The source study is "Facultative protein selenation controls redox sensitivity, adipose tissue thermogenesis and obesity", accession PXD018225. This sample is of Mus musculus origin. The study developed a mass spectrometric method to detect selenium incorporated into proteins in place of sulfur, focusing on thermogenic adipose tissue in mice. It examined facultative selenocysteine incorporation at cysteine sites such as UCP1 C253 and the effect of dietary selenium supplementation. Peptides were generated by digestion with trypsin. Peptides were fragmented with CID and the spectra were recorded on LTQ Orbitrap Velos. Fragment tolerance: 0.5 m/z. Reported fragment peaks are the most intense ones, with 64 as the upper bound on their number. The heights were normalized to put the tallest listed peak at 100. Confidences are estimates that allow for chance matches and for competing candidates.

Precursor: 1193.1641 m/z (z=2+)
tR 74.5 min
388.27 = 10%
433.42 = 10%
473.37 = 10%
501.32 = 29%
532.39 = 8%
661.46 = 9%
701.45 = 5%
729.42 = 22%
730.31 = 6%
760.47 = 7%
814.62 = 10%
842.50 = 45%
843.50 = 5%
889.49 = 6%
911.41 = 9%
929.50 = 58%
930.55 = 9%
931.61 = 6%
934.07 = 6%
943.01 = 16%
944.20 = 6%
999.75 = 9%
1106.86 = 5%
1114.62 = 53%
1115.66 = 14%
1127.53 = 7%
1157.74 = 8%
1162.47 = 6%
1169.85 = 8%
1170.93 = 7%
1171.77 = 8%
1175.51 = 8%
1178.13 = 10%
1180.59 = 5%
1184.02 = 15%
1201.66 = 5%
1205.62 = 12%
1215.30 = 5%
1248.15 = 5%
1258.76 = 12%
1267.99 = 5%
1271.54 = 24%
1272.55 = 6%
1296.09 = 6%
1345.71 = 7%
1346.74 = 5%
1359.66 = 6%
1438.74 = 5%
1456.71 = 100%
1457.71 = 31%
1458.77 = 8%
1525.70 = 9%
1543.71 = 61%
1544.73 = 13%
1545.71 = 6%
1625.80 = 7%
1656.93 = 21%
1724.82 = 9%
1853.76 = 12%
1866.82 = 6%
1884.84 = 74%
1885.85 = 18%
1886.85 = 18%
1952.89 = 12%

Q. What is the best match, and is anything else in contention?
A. (+229.16)-ASLPMLSPTGSPQEVEVGK(+229.16)
Probability: 0.99
Runners-up: none in contention

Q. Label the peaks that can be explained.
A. b2 at 388.27, y2 at 433.42, a3 at 473.37, b3 at 501.32, y3 at 532.39, y4 at 661.46, a5 at 701.45, b5 at 729.42, b5 M+1 at 730.31, y5 at 760.47, a6 at 814.62, b6 at 842.50, b6 M+1 at 843.50, y6 at 889.49, b7-18 at 911.41, b7 at 929.50, b7 M+1 at 930.55, y16-18^2 at 934.07, y16^2 at 943.01, y17^2 at 999.75, y8 at 1114.62, y8 M+1 at 1115.66, b9 at 1127.53, precursor-18^2 at 1184.02, y9 at 1201.66, y10 at 1258.76, b11 at 1271.54, b11 M+1 at 1272.55, y11 at 1359.66, y12-18 at 1438.74, y12 at 1456.71, y12 M+1 at 1457.71, y13-18 at 1525.70, y13 at 1543.71, y13 M+1 at 1544.73, b14 at 1625.80, y14 at 1656.93, b15 at 1724.82, b16 at 1853.76, y16-18 at 1866.82, y16 at 1884.84, y16 M+1 at 1885.85, b17 at 1952.89